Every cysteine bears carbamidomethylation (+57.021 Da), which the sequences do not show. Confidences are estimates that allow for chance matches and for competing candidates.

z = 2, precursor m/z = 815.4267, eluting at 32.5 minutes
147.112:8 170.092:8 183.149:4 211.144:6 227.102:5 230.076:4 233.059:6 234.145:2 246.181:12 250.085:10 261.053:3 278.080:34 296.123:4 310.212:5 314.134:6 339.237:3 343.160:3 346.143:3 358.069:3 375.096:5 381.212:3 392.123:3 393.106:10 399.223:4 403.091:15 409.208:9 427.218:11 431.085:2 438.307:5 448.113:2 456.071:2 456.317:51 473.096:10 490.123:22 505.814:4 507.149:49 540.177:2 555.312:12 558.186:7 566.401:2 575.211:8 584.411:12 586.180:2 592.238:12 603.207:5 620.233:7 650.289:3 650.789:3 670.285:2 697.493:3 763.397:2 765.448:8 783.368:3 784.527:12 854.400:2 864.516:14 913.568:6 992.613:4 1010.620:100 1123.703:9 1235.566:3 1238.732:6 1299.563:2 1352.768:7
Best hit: NM[+31.9898]NDLPESIKPIVK (0.90)
Modified residues: dioxidation on M2
Precursor error: -3.4 ppm
Bond coverage: 11 of 13
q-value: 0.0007
Neutral mass: 1628.839 Da
Order not fixed by the main ion series: N1-M2, P11-I12
Explained peaks: 147.112: y1 | 183.149: LP-CO internal | 211.144: LP internal | 227.102: PE internal | 230.076: ND internal | 246.181: y2 | 250.085: a2 | 261.053: b2-NH3 | 278.080: b2 | 296.123: PES-H2O internal | 310.212: PIV internal | 314.134: PES internal | 339.237: IKP internal | 343.160: NDL internal | 375.096: b3-NH3 | 392.123: b3 | 393.106: M[+31.9898]ND internal | 427.218: LPES internal | 438.307: y4-H2O | 456.317: y4 | 490.123: b4-NH3 | 505.814: y9++ | 507.149: b4 | 555.312: PESIK internal | 584.411: y5 | 592.238: a5 | 603.207: b5-NH3 | 620.233: b5 | 697.493: y6 | 784.527: y7 | 913.568: y8 | 992.613: y9-H2O | 1010.620: y9 | 1123.703: y10 | 1238.732: y11 | 1352.768: y12

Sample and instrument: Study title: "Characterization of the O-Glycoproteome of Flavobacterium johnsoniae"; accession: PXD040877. Organism of origin: Flavobacterium johnsoniae UW101. Experimental condition: strain: UW101; extract: SDS-PAGE gel bands, trypsin digest. The digesting enzyme was trypsin. Mass spectrometer: Orbitrap Fusion Lumos.